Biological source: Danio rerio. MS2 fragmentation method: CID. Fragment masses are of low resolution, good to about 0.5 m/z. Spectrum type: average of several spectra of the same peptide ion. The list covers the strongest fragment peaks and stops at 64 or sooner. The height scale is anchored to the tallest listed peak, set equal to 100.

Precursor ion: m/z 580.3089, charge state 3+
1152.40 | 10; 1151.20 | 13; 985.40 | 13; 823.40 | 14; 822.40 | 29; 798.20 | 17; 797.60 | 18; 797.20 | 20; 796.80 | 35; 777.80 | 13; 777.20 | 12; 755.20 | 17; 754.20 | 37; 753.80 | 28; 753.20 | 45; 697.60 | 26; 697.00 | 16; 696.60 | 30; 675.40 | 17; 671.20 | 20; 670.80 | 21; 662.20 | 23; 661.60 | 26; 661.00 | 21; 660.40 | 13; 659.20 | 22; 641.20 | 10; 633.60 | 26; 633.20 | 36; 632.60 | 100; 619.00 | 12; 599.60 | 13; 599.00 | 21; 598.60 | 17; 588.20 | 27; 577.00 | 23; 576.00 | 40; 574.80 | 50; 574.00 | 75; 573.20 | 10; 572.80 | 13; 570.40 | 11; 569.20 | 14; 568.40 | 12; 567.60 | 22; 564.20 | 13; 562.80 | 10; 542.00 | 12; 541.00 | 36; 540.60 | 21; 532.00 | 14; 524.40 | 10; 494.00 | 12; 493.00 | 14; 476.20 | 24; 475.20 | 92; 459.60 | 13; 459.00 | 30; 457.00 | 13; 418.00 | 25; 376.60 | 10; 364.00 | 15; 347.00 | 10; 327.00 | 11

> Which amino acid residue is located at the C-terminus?
The residue is lysine (K).

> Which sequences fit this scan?
GQNVQQVYYAIGALSK, 0.99

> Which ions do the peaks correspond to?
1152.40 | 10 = ?; 1151.20 | 13 = ?; 985.40 | 13 = y9; 823.40 | 14 = y8 13C; 822.40 | 29 = y8; 798.20 | 17 = ?; 797.60 | 18 = ?; 797.20 | 20 = ?; 796.80 | 35 = b15(2+); 777.80 | 13 = ?; 777.20 | 12 = y14(2+); 755.20 | 17 = ?; 754.20 | 37 = ?; 753.80 | 28 = ?; 753.20 | 45 = b14(2+); 697.60 | 26 = ?; 697.00 | 16 = ?; 696.60 | 30 = b13(2+); 675.40 | 17 = ?; 671.20 | 20 = ?; 670.80 | 21 = y12(2+); 662.20 | 23 = ?; 661.60 | 26 = ?; 661.00 | 21 = ?; 660.40 | 13 = ?; 659.20 | 22 = y7; 641.20 | 10 = y7-H2O; 633.60 | 26 = ?; 633.20 | 36 = ?; 632.60 | 100 = b11(2+); 619.00 | 12 = ?; 599.60 | 13 = ?; 599.00 | 21 = ?; 598.60 | 17 = ?; 588.20 | 27 = y6; 577.00 | 23 = ?; 576.00 | 40 = ?; 574.80 | 50 = ?; 574.00 | 75 = ?; 573.20 | 10 = ?; 572.80 | 13 = ?; 570.40 | 11 = ?; 569.20 | 14 = ?; 568.40 | 12 = ?; 567.60 | 22 = ?; 564.20 | 13 = ?; 562.80 | 10 = ?; 542.00 | 12 = ?; 541.00 | 36 = b9(2+); 540.60 | 21 = ?; 532.00 | 14 = ?; 524.40 | 10 = ?; 494.00 | 12 = ?; 493.00 | 14 = ?; 476.20 | 24 = y5 13C; 475.20 | 92 = y5; 459.60 | 13 = ?; 459.00 | 30 = b8(2+); 457.00 | 13 = ?; 418.00 | 25 = y4; 376.60 | 10 = ?; 364.00 | 15 = ?; 347.00 | 10 = y3; 327.00 | 11 = ?

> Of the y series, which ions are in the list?
y3, y4, y5, y6, y7, y8, y9, y12 and y14.

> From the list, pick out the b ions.
b8, b9, b11, b13, b14 and b15.